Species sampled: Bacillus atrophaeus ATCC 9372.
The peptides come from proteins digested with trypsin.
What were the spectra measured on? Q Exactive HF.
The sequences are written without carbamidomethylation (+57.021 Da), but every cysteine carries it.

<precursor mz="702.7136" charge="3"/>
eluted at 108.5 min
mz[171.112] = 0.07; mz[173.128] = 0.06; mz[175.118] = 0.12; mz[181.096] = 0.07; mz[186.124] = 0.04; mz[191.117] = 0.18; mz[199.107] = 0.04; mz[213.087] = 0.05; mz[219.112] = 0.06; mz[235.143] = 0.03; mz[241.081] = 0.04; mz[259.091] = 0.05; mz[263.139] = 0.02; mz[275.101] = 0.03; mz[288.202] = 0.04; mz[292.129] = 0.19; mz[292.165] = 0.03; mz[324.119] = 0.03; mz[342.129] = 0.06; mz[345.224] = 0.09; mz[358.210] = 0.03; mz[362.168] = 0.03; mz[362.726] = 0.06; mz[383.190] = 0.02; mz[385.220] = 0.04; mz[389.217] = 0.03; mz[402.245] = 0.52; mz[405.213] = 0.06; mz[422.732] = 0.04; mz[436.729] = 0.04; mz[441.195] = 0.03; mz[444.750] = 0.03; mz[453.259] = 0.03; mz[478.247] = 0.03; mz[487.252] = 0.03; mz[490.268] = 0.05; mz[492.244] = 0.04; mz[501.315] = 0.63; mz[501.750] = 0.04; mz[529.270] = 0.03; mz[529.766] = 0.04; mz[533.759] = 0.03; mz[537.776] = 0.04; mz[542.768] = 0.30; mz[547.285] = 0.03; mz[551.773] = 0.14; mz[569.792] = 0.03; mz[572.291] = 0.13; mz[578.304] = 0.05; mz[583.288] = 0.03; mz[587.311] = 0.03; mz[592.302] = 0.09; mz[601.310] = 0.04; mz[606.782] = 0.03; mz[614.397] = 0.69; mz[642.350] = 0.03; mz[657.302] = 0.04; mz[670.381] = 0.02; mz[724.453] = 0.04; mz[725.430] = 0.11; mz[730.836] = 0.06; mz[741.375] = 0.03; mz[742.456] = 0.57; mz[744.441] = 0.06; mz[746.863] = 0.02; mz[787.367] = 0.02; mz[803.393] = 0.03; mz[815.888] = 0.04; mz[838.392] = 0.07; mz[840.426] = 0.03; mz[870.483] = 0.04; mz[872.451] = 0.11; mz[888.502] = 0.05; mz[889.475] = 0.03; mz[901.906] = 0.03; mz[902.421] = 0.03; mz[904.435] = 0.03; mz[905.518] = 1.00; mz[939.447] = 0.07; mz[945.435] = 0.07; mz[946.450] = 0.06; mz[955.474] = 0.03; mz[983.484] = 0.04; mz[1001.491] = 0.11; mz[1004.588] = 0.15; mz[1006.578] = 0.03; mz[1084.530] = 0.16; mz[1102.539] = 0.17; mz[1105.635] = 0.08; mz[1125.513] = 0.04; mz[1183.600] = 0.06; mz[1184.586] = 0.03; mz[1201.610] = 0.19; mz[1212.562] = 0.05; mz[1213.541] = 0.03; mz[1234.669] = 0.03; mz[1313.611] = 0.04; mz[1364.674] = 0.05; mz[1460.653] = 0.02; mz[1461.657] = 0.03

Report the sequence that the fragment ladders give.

The precursor has m/z 702.7136 and charge 3+, which gives a neutral mass of 2105.119 Da.

The y ions, taken from the C-terminus, build up from water plus a proton (19.018):
y1 175.118: +156.100 = R
y2 288.202: +113.084 = L/I
y3 345.224: +57.022 = G
y4 402.245: +57.021 = G
y5 501.315: +99.070 = V
y6 614.397: +113.082 = L/I
y7 742.456: +128.059 = Q
y8 905.518: +163.062 = Y
y9 1004.588: +99.070 = V
y10 1105.635: +101.047 = T
y11 1234.669: +129.034 = E
Intact peptide (MH+) less the final y ion: 871.46 = a stretch that the mass alone does not identify

b series, read from the N-terminus, beginning at a proton (1.007):
b2 199.107: +198.100 = a mass that would fit P + T
b3 362.168: +163.061 = Y
b4 490.268: +128.100 = K
b5 547.285: +57.017 = G
b? 872.451: +325.166 = a stretch that the mass alone does not identify
b? 1001.491: +129.040 = E
b? 1102.539: +101.048 = T
b? 1201.610: +99.071 = V
b? 1364.674: +163.064 = Y

That gives [198.100 Da]YKG[325.166 Da]ETVYQLVGGLR; these steps do not settle the rest. Any L could be I.

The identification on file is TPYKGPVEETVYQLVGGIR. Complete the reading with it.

198.100: TP, 198.100 by calculation
325.166: PVE, 325.164 by calculation
Its calculated mass is 2105.116 Da, and the precursor gives 2105.119.

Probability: 0.99
Peak assignments: 171.11: a2, 175.12: y1, 181.10: b2-H2O, 186.12: int KG, 199.11: b2, 235.14: int VY-CO, 241.08: int EE-H2O, 259.09: int EE, 263.14: int VY, 288.20: y2, 292.13: int YQ, 292.17: int YK, 345.22: y3, 362.17: b3, 383.19: int GPVE, 385.22: y4-NH3, 389.22: int PYK, 402.25: y4, 405.21: int YQL, 436.73: b8^2+, 444.75: y8-NH3^2+, 453.26: y8^2+, 490.27: b4, 492.24: b9-H2O^2+, 501.32: y5, 529.27: b5-H2O, 542.77: b10-H2O^2+, 547.29: b5, 551.77: b10^2+, 592.30: b11-H2O^2+, 601.31: b11^2+, 614.40: y6, 725.43: y7-NH3, 742.46: y7, 746.86: b13^2+, 872.45: b8, 888.50: y8-NH3, 905.52: y8, 983.48: b9-H2O, 1001.49: b9, 1004.59: y9, 1084.53: b10-H2O, 1102.54: b10, 1105.64: y10, 1183.60: b11-H2O, 1184.59: b11-NH3, 1201.61: b11, 1234.67: y11, 1364.67: b12
Probably co-isolated: AFSGDGLFTSWTHEPNWR (3+, m/z 703.32): 219.11: b2, 572.29: y4, 838.39: y6, 939.45: y7, 1125.51: y8